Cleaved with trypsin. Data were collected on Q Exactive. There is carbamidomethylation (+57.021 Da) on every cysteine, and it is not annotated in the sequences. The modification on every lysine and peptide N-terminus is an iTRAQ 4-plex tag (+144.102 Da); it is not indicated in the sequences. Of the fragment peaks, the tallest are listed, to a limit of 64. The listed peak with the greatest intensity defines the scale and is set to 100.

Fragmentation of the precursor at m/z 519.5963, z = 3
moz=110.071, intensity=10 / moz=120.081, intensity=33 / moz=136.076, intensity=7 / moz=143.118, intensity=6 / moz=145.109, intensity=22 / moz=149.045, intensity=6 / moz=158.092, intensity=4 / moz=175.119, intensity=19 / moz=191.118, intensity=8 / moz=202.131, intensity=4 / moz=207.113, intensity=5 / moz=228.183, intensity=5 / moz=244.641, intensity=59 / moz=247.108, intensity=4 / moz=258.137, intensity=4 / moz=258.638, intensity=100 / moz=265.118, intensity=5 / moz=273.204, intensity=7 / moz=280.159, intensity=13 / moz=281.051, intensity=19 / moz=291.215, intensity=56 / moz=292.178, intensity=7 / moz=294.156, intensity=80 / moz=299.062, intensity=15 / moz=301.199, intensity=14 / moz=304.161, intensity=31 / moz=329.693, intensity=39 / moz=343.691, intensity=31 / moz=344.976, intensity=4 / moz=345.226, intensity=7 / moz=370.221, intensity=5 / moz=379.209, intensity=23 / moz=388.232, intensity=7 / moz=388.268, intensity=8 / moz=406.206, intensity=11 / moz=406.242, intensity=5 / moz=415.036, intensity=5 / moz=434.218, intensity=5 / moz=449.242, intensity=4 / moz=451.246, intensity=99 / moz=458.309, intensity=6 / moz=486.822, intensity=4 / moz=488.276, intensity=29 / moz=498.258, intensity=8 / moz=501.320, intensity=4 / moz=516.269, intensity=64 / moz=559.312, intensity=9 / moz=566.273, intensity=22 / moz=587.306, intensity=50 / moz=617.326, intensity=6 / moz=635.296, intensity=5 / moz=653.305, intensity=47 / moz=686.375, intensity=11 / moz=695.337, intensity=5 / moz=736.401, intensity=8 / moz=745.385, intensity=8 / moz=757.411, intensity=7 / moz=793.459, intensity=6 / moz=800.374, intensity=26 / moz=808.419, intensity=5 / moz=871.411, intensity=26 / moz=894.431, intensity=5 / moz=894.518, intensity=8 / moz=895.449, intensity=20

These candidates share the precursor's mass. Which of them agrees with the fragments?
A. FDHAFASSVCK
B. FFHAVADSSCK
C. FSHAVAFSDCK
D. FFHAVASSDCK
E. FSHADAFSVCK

FSHAVAFSDCK, listed as C.

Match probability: 0.99
Explained peaks:
  110.07 immonium H
  120.08 immonium F
  145.11 tag ion
  258.64 b3++
  273.20 y1-H2O+
  291.22 y1+
  292.18 b1+
  294.16 b4++
  343.69 b5++
  379.21 b2+
  434.22 y2-NH3+
  451.25 y2+
  488.28 a3+
  498.26 b3-H2O+
  516.27 b3+
  559.31 a4+
  566.27 y3+
  587.31 b4+
  635.30 y4-H2O+
  653.31 y4+
  686.38 b5+
  757.41 b6+
  800.37 y5+
  871.41 y6+